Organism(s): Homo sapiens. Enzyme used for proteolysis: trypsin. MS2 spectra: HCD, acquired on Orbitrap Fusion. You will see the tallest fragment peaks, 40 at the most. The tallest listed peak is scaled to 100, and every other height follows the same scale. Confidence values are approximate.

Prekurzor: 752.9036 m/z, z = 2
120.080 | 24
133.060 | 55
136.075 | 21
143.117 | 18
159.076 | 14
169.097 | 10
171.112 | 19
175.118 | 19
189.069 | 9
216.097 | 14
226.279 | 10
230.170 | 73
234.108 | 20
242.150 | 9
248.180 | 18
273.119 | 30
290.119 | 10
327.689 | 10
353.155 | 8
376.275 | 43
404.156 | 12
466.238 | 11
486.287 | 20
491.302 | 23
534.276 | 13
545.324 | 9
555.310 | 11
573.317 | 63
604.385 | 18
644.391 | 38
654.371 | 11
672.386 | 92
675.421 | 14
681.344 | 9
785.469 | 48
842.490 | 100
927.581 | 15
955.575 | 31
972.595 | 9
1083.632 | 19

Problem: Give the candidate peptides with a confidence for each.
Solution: [TMT6plex]-AGQSVIGLQMGTN
Posterior probability: 99%

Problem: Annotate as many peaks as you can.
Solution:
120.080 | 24 ?
133.060 | 55 y1
136.075 | 21 ?
143.117 | 18 int(IG-CO)
159.076 | 14 int(GT)
169.097 | 10 ?
171.112 | 19 int(IG)
175.118 | 19 ?
189.069 | 9 int(MG)
216.097 | 14 y2-H2O
226.279 | 10 ?
230.170 | 73 cleaved tag
234.108 | 20 y2
242.150 | 9 int(LQ)
248.180 | 18 ?
273.119 | 30 y3-H2O
290.119 | 10 ?
327.689 | 10 ?
353.155 | 8 ?
376.275 | 43 ?
404.156 | 12 y4-H2O
466.238 | 11 ?
486.287 | 20 b3
491.302 | 23 ?
534.276 | 13 ?
545.324 | 9 a4
555.310 | 11 b4-H2O
573.317 | 63 b4
604.385 | 18 ?
644.391 | 38 a5
654.371 | 11 b5-H2O
672.386 | 92 b5
675.421 | 14 ?
681.344 | 9 ?
785.469 | 48 b6
842.490 | 100 b7
927.581 | 15 a8
955.575 | 31 b8
972.595 | 9 ?
1083.632 | 19 b9